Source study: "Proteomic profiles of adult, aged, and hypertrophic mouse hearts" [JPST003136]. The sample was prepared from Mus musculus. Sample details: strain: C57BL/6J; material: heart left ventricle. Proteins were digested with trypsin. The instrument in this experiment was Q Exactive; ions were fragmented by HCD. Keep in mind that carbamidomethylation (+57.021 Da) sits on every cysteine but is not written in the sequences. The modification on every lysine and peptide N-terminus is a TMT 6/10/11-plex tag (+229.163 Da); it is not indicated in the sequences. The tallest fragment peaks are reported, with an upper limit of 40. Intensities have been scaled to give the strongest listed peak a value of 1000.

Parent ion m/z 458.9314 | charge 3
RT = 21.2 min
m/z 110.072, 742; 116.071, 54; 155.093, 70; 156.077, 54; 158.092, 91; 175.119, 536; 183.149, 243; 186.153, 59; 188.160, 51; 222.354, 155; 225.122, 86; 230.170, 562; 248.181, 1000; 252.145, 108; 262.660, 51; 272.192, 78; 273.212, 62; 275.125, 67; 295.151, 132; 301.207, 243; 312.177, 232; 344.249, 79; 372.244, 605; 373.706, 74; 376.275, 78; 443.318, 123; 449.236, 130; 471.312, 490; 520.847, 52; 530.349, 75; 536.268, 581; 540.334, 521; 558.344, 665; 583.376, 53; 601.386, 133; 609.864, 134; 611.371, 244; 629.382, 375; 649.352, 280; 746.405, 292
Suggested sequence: AAVSAPLSHHR
ID confidence: very high, 99%
Runners-up: none
Modified residues: only the fixed ones
Formula: C57[13C]4H100N19[15N]O16
Calculated mass: 1373.7731 Da
Precursor mass error: -0.5 ppm
Bonds covered: 10 of 10
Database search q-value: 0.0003
Ion assignments: immonium H 110.072 | y1-NH3 158.092 | y1 175.119 | y3++ 225.122 | intact tag 230.170 | a1 273.212 | internal HH 275.125 | y2-NH3 295.151 | b1 301.207 | y2 312.177 | a2 344.249 | b2 372.244 | y6++ 373.706 | a3 443.318 | y3 449.236 | b3 471.312 | a4 530.349 | y4 536.268 | b4-H2O 540.334 | b4 558.344 | a5 601.386 | b5-H2O 611.371 | b5 629.382 | y5 649.352 | y6 746.405